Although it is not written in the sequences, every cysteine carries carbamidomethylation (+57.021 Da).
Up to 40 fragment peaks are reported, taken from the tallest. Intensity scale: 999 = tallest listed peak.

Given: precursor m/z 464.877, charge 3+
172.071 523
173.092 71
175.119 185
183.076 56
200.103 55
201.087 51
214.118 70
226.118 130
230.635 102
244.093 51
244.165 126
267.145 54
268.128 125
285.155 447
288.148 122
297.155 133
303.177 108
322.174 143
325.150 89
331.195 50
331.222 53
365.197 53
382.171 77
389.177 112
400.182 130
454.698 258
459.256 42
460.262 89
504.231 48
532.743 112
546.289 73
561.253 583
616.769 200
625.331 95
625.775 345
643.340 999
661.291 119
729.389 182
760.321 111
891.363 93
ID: AAEGGVMSDDERR
Estimated confidence: very high
Other candidates: n/a
Modifications: none; Chemical formula: C53H89N19O23S; Theoretical neutral mass: 1391.6099 Da; Protein match: Cytoplasmic protein (SPO3566, Q5LMJ7); Protein positions: 175-187; Organism: Ruegeria pomeroyi; Measured neutral mass: 1391.609 Da; Order taken from the database: S8-D9
Ion assignments: y10 2+ 561.25, y11 2+ 625.78, y7 2+ 454.70, y11-H2O 2+ 616.77, y1 175.12, y4 2+ 288.15, y12 2+ 661.29, y9 2+ 532.74, y6 2+ 389.18, y6-NH3 760.32, y3 2+ 230.64, y7-NH3 891.36, y3 460.26, int. GGV 214.12, y2 331.22, int. EGG 244.09, y8 2+ 504.23

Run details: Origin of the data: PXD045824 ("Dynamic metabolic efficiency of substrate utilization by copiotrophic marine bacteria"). Species in the dataset: Alteromonas macleodii and Ruegeria pomeroyi DSS-3. Recorded for this sample: strain: DSS-3; material: cells; medium: acetate. Enzymatic digestion was performed using trypsin. Acquisition was done on Orbitrap Fusion.